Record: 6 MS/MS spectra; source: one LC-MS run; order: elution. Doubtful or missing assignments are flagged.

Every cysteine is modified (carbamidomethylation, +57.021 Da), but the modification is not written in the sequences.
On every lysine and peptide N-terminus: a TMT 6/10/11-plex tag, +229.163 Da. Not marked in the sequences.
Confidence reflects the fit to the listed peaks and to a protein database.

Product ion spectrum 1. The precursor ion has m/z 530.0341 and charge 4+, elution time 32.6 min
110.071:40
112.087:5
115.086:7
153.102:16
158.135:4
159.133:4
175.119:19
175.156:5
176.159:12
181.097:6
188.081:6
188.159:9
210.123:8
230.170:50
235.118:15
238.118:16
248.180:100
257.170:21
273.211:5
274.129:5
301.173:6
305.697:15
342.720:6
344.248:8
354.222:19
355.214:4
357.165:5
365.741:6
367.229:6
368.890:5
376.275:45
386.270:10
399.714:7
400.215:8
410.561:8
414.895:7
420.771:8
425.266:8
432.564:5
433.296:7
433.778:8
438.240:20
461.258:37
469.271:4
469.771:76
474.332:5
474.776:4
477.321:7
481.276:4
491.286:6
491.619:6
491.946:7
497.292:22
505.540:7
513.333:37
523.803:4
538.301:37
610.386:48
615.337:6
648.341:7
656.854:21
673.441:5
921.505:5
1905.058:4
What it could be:
1) RSPRPDHPGT[+79.9663]PPHK - confident, 99%
Modified residues: phosphorylation on T10 | Formula: C84[13C]8H148N27[15N]2O26P | Organism: Homo sapiens
Peak assignments:
- y1, 376.275
- y2, 513.333
- y2++, 257.170
- y3, 610.386
- y3++, 305.697
- y4++, 354.222
- b1, 386.270
- b6++, 469.771
- b7++, 538.301
- b9++, 615.337
- b9+++, 410.561
- b4-NH3++, 355.214
- b6-NH3, 921.505
- b6-NH3++, 461.258
- b10-H3PO4++, 656.854
- precursor-H3PO4++++, 505.540
- HP internal, 235.118
- imm(H), 110.071
- imm(R-NH3), 112.087
- whole tag, 230.170

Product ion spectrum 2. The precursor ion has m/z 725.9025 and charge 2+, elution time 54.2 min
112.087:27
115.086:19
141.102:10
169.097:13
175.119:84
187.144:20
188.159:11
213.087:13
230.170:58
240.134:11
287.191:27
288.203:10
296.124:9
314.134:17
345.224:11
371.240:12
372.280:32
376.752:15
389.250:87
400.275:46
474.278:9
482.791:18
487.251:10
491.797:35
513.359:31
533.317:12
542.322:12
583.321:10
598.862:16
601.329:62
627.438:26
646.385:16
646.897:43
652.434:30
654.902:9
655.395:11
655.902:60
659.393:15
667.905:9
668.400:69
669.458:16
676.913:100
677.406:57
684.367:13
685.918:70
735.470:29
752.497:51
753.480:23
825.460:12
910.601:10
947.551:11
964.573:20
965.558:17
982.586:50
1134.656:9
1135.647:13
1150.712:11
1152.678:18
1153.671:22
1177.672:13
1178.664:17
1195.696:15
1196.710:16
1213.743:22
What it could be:
1) GILRT[+79.9663]PDTIR - confident, 98%
Modified residues: phosphorylation on T5 | Formula: C57[13C]4H109N17[15N]O20P | Organism: Homo sapiens
Peak assignments:
- y1, 175.119
- y2, 288.203
- y3, 389.250
- y5, 601.329
- b1, 287.191
- b2, 400.275
- b3, 513.359
- b4, 669.458
- y3-H2O, 371.240
- y4-NH3, 487.251
- y5-H2O, 583.321
- y6-H3PO4, 684.367
- b4-NH3, 652.434
- b5-H3PO4, 752.497
- b5-H3PO4++, 376.752
- b7-H3PO4, 964.573
- b7-H3PO4++, 482.791
- b8-H3PO4++, 533.317
- a2, 372.280
- precursor-H3PO4++, 676.913
- PD internal, 213.087
- PDT-H2O internal, 296.124
- PDT internal, 314.134
- imm(R-NH3), 112.087
- whole tag, 230.170

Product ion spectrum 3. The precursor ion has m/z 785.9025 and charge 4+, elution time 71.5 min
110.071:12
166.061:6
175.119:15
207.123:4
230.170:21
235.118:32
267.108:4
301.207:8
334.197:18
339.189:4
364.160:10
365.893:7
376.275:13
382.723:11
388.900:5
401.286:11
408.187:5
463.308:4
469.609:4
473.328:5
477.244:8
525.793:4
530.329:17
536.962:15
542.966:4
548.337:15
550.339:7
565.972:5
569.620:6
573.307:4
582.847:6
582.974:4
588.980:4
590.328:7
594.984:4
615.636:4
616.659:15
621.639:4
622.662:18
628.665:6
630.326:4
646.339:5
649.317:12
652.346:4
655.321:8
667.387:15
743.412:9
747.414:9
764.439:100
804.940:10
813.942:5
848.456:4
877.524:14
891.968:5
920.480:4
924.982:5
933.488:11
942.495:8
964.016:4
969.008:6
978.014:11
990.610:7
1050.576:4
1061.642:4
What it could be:
1) APS[+79.9663]RKDSLESDS[+79.9663]STAIIPHELIR - doubtful, 35%
2) APS[+79.9663]RKDSLESDSST[+79.9663]AIIPHELIR - doubtful, 20%
3) APS[+79.9663]RKDSLESDSS[+79.9663]TAIIPHELIR - doubtful, 20%
4) something unlisted - doubtful, 25%
Localization is not certain.
Peak assignments (best match):
- y1, 175.119
- y3, 401.286
- y4, 530.329
- y5, 667.387
- y5++, 334.197
- y6, 764.439
- y6++, 382.723
- y7, 877.524
- y8, 990.610
- y9, 1061.642
- b1, 301.207
- y6-NH3, 747.414
- b6-H3PO4++, 548.337
- b11-H3PO4++, 813.942
- PH-CO internal, 207.123
- PH internal, 235.118
- HE internal, 267.108
- PHE internal, 364.160
- IPHE internal, 477.244
- PHELI internal, 590.328
- imm(H), 110.071
- whole tag, 230.170

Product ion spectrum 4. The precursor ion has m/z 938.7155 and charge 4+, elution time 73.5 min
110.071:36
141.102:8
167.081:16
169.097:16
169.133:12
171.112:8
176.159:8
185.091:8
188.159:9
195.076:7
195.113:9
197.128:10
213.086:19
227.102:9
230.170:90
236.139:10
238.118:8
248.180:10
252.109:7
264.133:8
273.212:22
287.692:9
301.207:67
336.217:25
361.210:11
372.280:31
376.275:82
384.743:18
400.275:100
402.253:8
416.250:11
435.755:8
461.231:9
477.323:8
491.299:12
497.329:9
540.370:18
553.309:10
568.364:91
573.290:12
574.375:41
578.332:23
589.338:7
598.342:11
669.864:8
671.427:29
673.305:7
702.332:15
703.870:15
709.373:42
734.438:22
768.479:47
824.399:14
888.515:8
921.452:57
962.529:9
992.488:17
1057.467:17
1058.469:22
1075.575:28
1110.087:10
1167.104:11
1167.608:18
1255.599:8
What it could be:
1) AVPAPS[+79.9663]PGPTHNS[+79.9663]PELGRPPAAGVLAPDMSDK - fairly confident, 95%
Modified residues: phosphorylation on S6 and phosphorylation on S13 | Formula: C152[13C]8H259N41[15N]2O54P2S | Organism: Homo sapiens
Peak assignments:
- y1, 376.275
- y2, 491.299
- y3, 578.332
- y4, 709.373
- y5, 824.399
- y6, 921.452
- y6++, 461.231
- y7, 992.488
- y17++, 962.529
- y19++, 1075.575
- b1, 301.207
- b2, 400.275
- b3, 497.329
- b4, 568.364
- y20-H3PO4++, 1110.087
- y21-H3PO4++, 1167.104
- b6-H3PO4, 734.438
- b8-H3PO4, 888.515
- a1, 273.212
- a2, 372.280
- a4, 540.370
- PA-CO internal, 141.102
- PA internal, 169.097
- VP-CO internal, 169.133
- LG internal, 171.112
- PD-CO internal, 185.091
- PP internal, 195.113
- VP internal, 197.128
- PD internal, 213.086
- PE internal, 227.102
- HN internal, 252.109
- PELGR internal, 553.309
- imm(H), 110.071
- whole tag, 230.170
- y21-H3PO4++ isotope, 1167.608

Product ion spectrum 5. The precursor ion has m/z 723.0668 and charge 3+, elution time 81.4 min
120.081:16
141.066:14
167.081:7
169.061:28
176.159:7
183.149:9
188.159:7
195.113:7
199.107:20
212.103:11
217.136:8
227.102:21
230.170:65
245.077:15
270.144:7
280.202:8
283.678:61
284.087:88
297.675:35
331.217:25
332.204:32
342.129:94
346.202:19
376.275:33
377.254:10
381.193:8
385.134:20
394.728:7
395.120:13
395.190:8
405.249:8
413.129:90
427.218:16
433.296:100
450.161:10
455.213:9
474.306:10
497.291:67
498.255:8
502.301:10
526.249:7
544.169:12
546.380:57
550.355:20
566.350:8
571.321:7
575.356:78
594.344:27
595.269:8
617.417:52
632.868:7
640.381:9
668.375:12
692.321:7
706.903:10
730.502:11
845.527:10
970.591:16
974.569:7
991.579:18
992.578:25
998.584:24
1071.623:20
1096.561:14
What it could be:
1) TPS[+79.9663]PPPPIPEDIALGK - confident, 98%
Modified residues: phosphorylation on S3 | Formula: C91[13C]8H162N19[15N]2O30P | Organism: Homo sapiens
Peak assignments:
- y1, 376.275
- y2, 433.296
- y3, 546.380
- y4, 617.417
- y5, 730.502
- y6, 845.527
- y7, 974.569
- y8, 1071.623
- b1, 331.217
- b3, 595.269
- b4, 692.321
- b8, 1096.561
- y10-NH3++, 632.868
- b3-H3PO4, 497.291
- b4-H3PO4, 594.344
- b8-H3PO4, 998.584
- PED internal, 342.129
- PPPI internal, 405.249
- IPED internal, 455.213
- PPPPI internal, 502.301
- PEDIA internal, 526.249
- whole tag, 230.170

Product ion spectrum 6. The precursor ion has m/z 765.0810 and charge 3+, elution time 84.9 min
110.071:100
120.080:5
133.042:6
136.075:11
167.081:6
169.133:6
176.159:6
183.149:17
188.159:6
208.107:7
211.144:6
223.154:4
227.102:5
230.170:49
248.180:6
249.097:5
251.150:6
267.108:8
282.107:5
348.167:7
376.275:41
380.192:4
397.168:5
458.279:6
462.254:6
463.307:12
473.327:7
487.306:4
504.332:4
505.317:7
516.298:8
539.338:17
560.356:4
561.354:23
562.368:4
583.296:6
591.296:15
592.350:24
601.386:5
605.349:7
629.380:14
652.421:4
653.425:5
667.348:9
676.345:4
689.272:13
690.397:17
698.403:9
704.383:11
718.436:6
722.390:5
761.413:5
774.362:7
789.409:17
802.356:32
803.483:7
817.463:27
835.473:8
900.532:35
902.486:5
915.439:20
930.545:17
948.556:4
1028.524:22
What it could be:
1) S[+79.9663]YEILLHEVPIEGQK - confident, 99%
Modified residues: phosphorylation on S1 | Formula: C96[13C]8H168N21[15N]2O32P | Organism: Homo sapiens
Peak assignments:
- y1, 376.275
- y2, 504.332
- y3, 561.354
- y4, 690.397
- y5, 803.483
- y6, 900.532
- b1, 397.168
- b3, 689.272
- b4, 802.356
- b5, 915.439
- b6, 1028.524
- b7++, 583.296
- y2-NH3, 487.306
- b2-H3PO4, 462.254
- b3-H3PO4, 591.296
- b4-H3PO4, 704.383
- b5-H3PO4, 817.463
- b6-H3PO4, 930.545
- a4, 774.362
- PI-CO internal, 183.149
- PI internal, 211.144
- LH-CO internal, 223.154
- HE-H2O internal, 249.097
- LH internal, 251.150
- HE internal, 267.108
- LHE internal, 380.192
- imm(H), 110.071
- imm(Y), 136.075
- whole tag, 230.170

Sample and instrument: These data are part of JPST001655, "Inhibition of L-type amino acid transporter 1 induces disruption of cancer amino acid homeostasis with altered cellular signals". The sample analysed here came from Homo sapiens. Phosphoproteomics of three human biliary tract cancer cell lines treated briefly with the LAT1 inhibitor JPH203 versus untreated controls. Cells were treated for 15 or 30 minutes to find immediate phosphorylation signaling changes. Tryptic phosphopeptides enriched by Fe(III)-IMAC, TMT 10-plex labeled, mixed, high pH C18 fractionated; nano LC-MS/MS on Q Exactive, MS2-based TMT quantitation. Recorded for this sample: material: biliary tract cancer cells; strain: KKU-213; time: 30 min; extract: Fe(III)-IMAC phosphopeptide enrichment. Cleavage enzyme: trypsin. Acquired on Q Exactive.